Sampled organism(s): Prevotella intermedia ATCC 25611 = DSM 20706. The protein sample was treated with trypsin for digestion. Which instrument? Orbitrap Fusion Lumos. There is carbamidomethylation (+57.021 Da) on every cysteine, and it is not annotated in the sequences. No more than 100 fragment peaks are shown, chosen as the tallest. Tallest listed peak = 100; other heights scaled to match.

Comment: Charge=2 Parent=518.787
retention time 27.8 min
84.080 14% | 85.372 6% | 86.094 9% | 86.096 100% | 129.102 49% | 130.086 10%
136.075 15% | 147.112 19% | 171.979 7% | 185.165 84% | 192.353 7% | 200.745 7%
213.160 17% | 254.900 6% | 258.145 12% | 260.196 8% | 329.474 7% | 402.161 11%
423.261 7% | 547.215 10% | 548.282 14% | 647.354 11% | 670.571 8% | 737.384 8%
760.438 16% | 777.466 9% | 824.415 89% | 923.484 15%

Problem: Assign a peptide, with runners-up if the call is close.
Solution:
- IVSGGEAYLK: 99%

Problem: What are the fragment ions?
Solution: y1 = 147.112, y2 = 260.196, y3 = 423.261, y7 = 737.384, y8 = 824.415, y9 = 923.484, b2 = 213.160, y1-H2O = 129.102, y1-NH3 = 130.086, a2 = 185.165, K-NH3 immonium = 84.080, L/I immonium = 86.096, Y immonium = 136.075

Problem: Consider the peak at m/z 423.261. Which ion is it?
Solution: The ion observed at m/z 423.261 is y3. It represents the last 3 residues (YLK), charge 1+.

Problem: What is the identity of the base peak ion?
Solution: At m/z 86.096 the ion is L/I immonium, which denotes the immonium ion of leucine or isoleucine.

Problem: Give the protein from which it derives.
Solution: Interpain A (pin0048, A9J7N5), residues 475 to 484; number of other genes with the same peptide: 13.

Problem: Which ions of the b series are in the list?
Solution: b2.